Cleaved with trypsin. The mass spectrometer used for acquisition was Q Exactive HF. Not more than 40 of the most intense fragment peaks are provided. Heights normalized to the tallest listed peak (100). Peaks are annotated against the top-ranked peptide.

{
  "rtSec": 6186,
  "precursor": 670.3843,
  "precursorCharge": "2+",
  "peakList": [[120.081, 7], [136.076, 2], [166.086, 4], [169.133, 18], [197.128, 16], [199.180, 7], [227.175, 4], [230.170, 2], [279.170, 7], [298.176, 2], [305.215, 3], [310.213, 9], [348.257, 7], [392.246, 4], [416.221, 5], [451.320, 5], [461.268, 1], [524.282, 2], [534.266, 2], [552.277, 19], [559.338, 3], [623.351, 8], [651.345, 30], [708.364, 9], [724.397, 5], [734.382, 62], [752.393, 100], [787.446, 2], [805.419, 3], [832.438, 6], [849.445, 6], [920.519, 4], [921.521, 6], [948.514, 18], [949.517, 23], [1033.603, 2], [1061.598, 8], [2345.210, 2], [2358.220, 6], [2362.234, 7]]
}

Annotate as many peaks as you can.
y1 +F = 166.086, y2 +L = 279.170, b1 +(tmtpro)-S = 392.246, b2 +C(cam) = 552.277, b3 +V = 651.345, b4 +T = 752.393, b5 +P = 849.445, b6 +V = 948.514, b7 +L = 1061.598, b2-H2O = 534.266, b4-H2O = 734.382, a2 = 524.282, a3 = 623.351, a4 = 724.397, a6 = 920.519, a7 = 1033.603, internal-PV-CO = 169.133, internal-PV = 197.128, internal-LL-CO = 199.180, internal-LL = 227.175, internal-VTP = 298.176, internal-PVL = 310.213, imm(F) = 120.081, cleaved tag = 305.215

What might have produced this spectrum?
(tmtpro)-SC(cam)VTPVLLF (almost certain, 99%)